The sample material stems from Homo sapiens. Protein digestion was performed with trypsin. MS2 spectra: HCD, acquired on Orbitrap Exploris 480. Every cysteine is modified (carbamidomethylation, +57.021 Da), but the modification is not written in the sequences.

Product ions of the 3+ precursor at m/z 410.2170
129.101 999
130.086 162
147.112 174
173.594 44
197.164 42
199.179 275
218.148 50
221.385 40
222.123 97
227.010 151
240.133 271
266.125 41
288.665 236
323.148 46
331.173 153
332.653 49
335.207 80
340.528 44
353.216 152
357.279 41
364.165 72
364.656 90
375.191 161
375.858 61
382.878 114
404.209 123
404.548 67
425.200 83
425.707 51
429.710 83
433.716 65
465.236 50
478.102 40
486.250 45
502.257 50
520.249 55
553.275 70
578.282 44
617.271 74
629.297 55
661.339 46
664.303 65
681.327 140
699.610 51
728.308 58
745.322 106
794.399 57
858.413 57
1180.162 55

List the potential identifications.
EKLIQDHM[+15.9949]AK (confidence 0.98)

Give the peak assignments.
[(129.101, "y1-H2O"), (240.133, "b2-H2O"), (147.112, "y1"), (130.086, "y1-NH3"), (353.216, "b3-H2O"), (681.327, "y6-CH4SO"), (404.209, "p-H2O+++"), (745.322, "y6"), (364.656, "y6-NH3++"), (429.710, "y7++"), (617.271, "y5"), (364.165, "y6-H2O++"), (553.275, "y5-CH4SO"), (404.548, "p-NH3+++"), (728.308, "y6-NH3"), (858.413, "y7"), (218.148, "y2"), (486.250, "y8++")]

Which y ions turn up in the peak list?
y1, y2, y5, y6, y7 and y8.